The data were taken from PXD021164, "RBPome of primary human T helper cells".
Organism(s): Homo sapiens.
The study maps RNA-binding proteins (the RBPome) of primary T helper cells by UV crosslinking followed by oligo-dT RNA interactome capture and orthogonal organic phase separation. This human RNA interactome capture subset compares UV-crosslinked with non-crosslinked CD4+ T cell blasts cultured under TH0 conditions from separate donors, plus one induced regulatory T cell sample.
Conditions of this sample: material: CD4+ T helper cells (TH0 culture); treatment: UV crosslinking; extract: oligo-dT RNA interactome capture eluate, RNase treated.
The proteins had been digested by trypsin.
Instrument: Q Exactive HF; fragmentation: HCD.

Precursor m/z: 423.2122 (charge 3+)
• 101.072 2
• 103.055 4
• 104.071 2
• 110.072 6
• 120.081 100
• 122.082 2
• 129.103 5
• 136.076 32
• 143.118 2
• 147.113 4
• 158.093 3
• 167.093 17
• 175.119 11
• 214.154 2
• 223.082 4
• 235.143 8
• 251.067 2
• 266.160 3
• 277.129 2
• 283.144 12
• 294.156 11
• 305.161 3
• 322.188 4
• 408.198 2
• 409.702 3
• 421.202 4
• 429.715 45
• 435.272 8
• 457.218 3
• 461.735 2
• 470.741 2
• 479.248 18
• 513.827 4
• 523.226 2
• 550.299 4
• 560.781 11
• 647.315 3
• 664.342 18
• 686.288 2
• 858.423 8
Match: FYVH[Carbamidomethyl]NDIFR
Estimated probability: 0.90
Lower-ranked matches: n/a
Molecular formula: C60H82N16O15
Calculated monoisotopic mass: 1266.6146 Da
Bonds covered: 8 of 8
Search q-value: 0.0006
Order not shown by the fragments: none
Assignments:
- y1, 175.119
- y2, 322.188
- y3, 435.272
- y4, 550.299
- y5, 664.342
- y6, 858.423
- y6++, 429.715
- y7++, 479.248
- y8++, 560.781
- y1-NH3, 158.093
- y2-NH3, 305.161
- y5-NH3, 647.315
- y6-NH3++, 421.202
- y7-NH3++, 470.741
- a2, 283.144
- int. VH[Carbamidomethyl]-CO, 266.160
- int. VH[Carbamidomethyl], 294.156
- int. VH[Carbamidomethyl]N, 408.198
- int. YVH[Carbamidomethyl], 457.218
- int. VH[Carbamidomethyl]ND, 523.226
- immonium H, 110.072
- immonium F, 120.081
- immonium Y, 136.076